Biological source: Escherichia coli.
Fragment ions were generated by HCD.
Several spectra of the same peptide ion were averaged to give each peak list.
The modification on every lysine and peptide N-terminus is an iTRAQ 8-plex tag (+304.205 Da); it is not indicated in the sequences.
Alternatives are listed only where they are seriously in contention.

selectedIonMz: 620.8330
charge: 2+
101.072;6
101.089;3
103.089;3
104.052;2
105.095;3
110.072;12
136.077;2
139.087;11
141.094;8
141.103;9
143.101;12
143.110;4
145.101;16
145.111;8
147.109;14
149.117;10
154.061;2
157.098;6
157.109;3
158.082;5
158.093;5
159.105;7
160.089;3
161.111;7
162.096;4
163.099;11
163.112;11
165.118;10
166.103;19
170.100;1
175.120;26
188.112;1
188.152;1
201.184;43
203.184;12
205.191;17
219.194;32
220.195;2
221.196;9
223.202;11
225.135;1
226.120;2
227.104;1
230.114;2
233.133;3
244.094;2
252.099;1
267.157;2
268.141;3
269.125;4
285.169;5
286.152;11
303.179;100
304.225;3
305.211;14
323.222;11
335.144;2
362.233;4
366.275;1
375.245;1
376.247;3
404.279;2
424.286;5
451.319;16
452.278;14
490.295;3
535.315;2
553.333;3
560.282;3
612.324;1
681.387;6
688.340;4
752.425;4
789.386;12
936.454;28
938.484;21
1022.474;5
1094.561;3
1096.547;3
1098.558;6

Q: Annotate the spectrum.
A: [(101.07, "imm(Q)"), (157.11, "y1-H2O"), (158.09, "y1-NH3"), (175.12, "y1"), (285.17, "y2-H2O"), (286.15, "y2-NH3"), (303.18, "y2"), (305.21, "intact tag"), (424.29, "a1"), (452.28, "b1"), (535.32, "b2-H2O"), (553.33, "b2"), (560.28, "y5"), (612.32, "prec-NH3 2+"), (681.39, "b3"), (688.34, "y6"), (752.43, "b4"), (789.39, "y7"), (938.48, "b6")]

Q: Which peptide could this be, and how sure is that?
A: {"FTQAADQR": "99%"}

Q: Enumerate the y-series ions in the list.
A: y1, y2, y5, y6 and y7.